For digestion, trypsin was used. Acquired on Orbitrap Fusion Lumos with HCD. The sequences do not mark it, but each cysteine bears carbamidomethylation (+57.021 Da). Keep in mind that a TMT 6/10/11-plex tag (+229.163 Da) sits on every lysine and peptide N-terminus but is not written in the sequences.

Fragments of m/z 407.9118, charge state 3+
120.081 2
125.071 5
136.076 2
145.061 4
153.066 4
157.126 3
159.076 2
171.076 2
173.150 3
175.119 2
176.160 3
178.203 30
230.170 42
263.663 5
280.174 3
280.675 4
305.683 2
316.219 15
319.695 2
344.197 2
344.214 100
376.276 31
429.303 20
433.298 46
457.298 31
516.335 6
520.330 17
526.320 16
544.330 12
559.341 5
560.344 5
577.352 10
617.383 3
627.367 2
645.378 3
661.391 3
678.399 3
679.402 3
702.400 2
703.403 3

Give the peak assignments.
internal GS	145.061
internal TG	159.076
intact tag	230.170
y4-18^2	280.174
a1	316.219
b1	344.214
y1	376.276
a2	429.303
y2	433.298
b2	457.298
a3	516.335
y3	520.330
b3-18	526.320
b3	544.330
y4-18	559.341
y4	577.352
a4	617.383
b4-18	627.367
b4	645.378
y5	678.399
b5	702.400

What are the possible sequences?
NLSTGSGK (prob. 99%)

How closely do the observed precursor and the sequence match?
From the calculated m/z, 407.9116, an error of +0.4 ppm follows.

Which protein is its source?
Glycine N-acyltransferase (Glyat, Q91XE0), residues 152 to 159.

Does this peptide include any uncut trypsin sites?
None were missed.